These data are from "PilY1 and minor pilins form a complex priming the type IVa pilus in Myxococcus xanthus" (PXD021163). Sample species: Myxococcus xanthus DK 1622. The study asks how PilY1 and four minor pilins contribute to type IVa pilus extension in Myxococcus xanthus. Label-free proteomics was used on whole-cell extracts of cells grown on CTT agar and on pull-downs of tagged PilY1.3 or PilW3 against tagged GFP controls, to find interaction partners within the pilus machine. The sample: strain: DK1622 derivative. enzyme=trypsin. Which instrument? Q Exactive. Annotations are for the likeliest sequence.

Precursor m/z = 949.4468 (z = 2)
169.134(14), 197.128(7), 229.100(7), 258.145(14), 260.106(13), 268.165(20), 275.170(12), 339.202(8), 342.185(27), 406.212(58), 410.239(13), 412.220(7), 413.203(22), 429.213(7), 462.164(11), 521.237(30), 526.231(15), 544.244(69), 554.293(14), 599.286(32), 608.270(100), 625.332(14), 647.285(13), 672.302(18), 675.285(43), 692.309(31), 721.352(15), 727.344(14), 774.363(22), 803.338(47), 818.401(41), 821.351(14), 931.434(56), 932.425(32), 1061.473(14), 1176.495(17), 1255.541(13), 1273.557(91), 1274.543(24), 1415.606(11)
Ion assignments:
ion	m/z
y(2)-H2O	258.145
internal APV	268.165
internal APVA	339.202
internal PVAAA	410.239
b(5)	412.220
b(7)	554.293
b(8)	625.332
y(8)	774.363
y(10)	932.425
y(11)	1061.473
y(12)	1176.495
y(13)-H2O	1255.541
y(13)	1273.557
y(15)	1415.606
Interpretation: SGAPVAAAPDESAPAEGGSEK
Probability correct: 90%
Alternatives: -
PTMs: none
Chemical formula: C78H124N22O33
Mass error: +4.7 ppm
Share of listed intensity explained: 28%
Backbone bonds with an ion: 8 of 20
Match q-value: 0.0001
Protein match: Protein RecA (recA, Q1DCH8)
Precursor neutral mass: 1896.879 Da
Order taken from the database: S1-V5, S12-A13, P14-K21